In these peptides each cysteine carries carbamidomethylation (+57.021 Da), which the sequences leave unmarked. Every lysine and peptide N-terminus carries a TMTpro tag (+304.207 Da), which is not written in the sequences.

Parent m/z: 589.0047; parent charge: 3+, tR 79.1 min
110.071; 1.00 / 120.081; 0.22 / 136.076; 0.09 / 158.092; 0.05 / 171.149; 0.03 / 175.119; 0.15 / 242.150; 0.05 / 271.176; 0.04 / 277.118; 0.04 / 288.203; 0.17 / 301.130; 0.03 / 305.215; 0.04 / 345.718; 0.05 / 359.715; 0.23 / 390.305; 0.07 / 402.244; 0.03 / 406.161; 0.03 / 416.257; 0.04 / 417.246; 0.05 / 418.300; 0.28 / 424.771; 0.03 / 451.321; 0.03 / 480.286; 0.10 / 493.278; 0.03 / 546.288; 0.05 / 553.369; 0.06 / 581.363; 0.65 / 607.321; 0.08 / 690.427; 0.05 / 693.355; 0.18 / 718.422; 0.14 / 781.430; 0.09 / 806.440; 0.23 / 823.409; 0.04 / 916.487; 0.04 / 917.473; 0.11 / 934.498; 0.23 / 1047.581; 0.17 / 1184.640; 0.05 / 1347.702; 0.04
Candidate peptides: {"IYHLQLFEELR": 0.99}
Modifications: only the fixed ones; Elemental formula: C77[13C]7H130N18[15N]2O21; Intensity explained: 92%; Cleavages seen: 10 of 10; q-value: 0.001; Peptide ends: one end was not made by the enzyme; Order not fixed by the main ion series: none
Labelled peaks:
Imm-H 110.071
b2 581.363
b1 418.300
y7 934.498
y6 806.440
b3(2+) 359.715
Imm-F 120.081
y5 693.355
y8 1047.581
y2 288.203
y1 175.119
b3 718.422
y7-17 917.473
b5(2+) 480.286
Imm-Y 136.076
a1 390.305
a2 553.369
a3 690.427
y4 546.288
int(LQ) 242.150
y9 1184.640
y3 417.246
y1-17 158.092
b4(2+) 416.257
y7-18 916.487
cleaved tag 305.215
y10 1347.702
y2-17 271.176
int(FE) 277.118
int(YH) 301.130
int(FEE) 406.161

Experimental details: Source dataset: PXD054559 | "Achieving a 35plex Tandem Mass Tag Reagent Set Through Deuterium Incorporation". The sample derives from Homo sapiens. Sample details: material: cells. The peptides result from digestion with trypsin. The experiment used HCD for fragmentation.